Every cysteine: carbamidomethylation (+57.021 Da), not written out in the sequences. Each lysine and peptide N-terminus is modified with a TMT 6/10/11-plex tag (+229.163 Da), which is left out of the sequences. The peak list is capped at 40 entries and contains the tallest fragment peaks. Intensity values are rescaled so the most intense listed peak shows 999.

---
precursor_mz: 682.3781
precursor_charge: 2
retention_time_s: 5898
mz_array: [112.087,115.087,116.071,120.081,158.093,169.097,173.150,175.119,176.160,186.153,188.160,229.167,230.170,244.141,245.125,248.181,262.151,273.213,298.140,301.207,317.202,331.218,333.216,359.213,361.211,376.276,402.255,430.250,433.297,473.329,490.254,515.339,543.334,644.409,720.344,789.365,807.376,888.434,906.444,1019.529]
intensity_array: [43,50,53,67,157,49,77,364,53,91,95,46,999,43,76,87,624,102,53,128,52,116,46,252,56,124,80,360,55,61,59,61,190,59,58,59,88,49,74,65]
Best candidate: METESVLVAR
Match probability: 0.99
Molecular formula: C55[13C]4H103N14[15N]O19S
Error: +2.7 ppm
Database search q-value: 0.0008
Source protein: Small ribosomal subunit protein uS3c (rps3, Q4G359)
Protein's organism: Emiliania huxleyi
Neutral mass: 1362.742 Da
What each peak is:
112.087,R-NH3 immonium
158.093,y1-NH3
175.119,y1
230.170,intact tag
333.216,a1
361.211,b1
490.254,b2
644.409,y6
720.344,b4
789.365,b5-H2O
807.376,b5
888.434,b6-H2O
906.444,b6
1019.529,b7

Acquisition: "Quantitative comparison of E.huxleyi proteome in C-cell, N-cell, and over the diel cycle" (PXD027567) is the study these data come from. Sample from Emiliania huxleyi. Cells sonicated in SDS buffer, FASP/on-filter tryptic digest, TMT labelling, C18 desalting; nanoLC (EASY-nLC 1000, C18, 4 h gradient) on Q Exactive HF. Proteins were digested with trypsin. Peptides were fragmented with HCD and the spectra were recorded on Q Exactive HF.